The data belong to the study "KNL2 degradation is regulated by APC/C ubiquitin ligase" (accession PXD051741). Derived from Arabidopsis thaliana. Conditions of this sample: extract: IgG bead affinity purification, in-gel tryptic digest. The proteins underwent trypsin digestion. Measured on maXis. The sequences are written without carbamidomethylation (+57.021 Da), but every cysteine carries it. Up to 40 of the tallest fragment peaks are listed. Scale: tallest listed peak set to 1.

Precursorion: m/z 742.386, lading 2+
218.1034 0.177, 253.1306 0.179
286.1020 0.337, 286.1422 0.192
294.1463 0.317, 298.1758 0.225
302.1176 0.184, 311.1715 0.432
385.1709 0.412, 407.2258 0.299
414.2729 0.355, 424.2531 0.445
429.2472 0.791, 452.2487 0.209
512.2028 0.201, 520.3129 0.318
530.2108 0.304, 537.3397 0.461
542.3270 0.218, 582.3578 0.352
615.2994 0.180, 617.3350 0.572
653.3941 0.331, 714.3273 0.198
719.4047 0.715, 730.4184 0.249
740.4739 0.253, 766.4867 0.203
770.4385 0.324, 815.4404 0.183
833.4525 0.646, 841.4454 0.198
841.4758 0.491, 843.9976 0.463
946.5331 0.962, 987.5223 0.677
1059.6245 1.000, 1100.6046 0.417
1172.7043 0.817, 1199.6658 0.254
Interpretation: DGLEDLALDIPNAK (90%)
Monoisotopic mass: 1482.7566 Da
Share of listed intensity explained: 17%
Bonds covered: 6 of 13
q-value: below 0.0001
Residues whose order the peaks leave open: D1-L3, E4-D5, L8-D9, P11-K14
Peak identities: 429.2472 [y4] | 542.3270 [y5] | 770.4385 [y7] | 841.4758 [y8] | 286.1422 [b3] | 530.2108 [b5] | 714.3273 [b7] | 512.2028 [b5-H2O]